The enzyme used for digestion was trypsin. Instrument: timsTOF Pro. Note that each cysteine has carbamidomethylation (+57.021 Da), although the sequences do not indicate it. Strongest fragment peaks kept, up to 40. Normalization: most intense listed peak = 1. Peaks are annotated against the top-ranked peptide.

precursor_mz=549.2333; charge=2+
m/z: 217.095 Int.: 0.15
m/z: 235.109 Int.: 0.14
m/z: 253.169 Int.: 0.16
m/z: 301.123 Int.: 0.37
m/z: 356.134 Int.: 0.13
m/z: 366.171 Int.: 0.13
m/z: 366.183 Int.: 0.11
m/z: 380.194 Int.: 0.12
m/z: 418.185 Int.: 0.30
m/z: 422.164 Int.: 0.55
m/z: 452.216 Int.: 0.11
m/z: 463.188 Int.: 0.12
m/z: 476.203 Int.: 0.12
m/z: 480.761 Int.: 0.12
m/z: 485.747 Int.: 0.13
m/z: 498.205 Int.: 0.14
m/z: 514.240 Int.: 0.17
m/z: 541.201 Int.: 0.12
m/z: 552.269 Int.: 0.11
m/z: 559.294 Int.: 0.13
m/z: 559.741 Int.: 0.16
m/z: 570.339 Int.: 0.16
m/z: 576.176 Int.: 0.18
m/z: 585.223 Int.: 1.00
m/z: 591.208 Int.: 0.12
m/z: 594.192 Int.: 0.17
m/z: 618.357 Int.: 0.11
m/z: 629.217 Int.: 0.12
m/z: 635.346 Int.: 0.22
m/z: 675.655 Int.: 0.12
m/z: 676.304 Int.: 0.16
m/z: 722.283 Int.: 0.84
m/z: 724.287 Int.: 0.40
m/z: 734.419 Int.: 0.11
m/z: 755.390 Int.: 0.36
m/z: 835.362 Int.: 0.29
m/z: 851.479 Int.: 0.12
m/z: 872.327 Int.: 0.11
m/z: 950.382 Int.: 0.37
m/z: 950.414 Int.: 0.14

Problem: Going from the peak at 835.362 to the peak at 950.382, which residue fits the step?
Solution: The spacing comes out at 115.020. That corresponds to aspartate (D), residue mass 115.027.

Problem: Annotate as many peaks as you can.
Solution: 422.164 (y3), 585.223 (y4), 722.283 (y5), 835.362 (y6), 418.185 (y6^2), 950.382 (y7), 676.304 (b5), 366.171 (DLH internal), 576.176 (HYCD internal)

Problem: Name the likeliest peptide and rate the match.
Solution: FDLHYCDK
Assignment confidence: 99%